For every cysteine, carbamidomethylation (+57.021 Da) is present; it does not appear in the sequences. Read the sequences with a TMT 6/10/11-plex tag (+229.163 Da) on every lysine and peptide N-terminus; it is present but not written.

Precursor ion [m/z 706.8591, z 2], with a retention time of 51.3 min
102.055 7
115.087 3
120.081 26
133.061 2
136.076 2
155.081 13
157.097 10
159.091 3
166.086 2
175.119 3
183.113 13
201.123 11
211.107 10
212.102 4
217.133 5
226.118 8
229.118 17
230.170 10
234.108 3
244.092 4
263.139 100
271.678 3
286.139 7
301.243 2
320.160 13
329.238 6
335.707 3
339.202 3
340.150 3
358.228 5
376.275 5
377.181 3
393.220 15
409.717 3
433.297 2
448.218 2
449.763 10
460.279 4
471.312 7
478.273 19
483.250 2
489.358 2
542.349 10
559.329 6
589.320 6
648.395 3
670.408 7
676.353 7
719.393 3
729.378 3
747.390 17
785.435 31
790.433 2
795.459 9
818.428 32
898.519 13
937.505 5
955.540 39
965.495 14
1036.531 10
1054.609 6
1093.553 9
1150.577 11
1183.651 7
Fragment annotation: y2 at 263.139 | b6 at 818.428 | immonium F at 120.081 | b5 at 747.390 | b7 at 965.495 | int(GP) at 155.081 | y3 at 320.160 | b10 at 1150.577 | b8 at 1036.531 | intact tag at 230.170 | b9 at 1093.553 | immonium E at 102.055 | b4 at 676.353 | b1 at 329.238 | b3 at 589.320 | a7 at 937.505 | int(GGP) at 212.102 | b2 at 460.279 | y4 at 377.181 | a5 at 719.393 | b5-H2O at 729.378 | y5 at 448.218 | y1 at 166.086 | a1 at 301.243 | a6 at 790.433
Best match: VMESAAFAGGPF
Confidence in the match: confident, 99%
Elemental formula: C62[13C]4H98N13[15N]O18S | Precursor error: +2.0 ppm | Share of listed intensity explained: 50% | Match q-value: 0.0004 | Neutral mass: 1411.704 Da | Termini: one end was not made by the enzyme | Stretches of unproven order: none

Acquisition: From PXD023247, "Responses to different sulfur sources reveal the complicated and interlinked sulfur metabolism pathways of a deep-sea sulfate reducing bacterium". Sample species: Oceanidesulfovibrio marinus. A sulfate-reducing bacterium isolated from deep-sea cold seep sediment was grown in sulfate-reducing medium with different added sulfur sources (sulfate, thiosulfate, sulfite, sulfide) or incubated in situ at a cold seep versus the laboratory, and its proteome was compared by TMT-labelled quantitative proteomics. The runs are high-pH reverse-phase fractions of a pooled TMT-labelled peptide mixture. Recorded for this sample: run type: fraction series; strain: CS1; material: cells. The digestion used trypsin. The measurements used Q Exactive Plus as the mass spectrometer and HCD for fragmentation.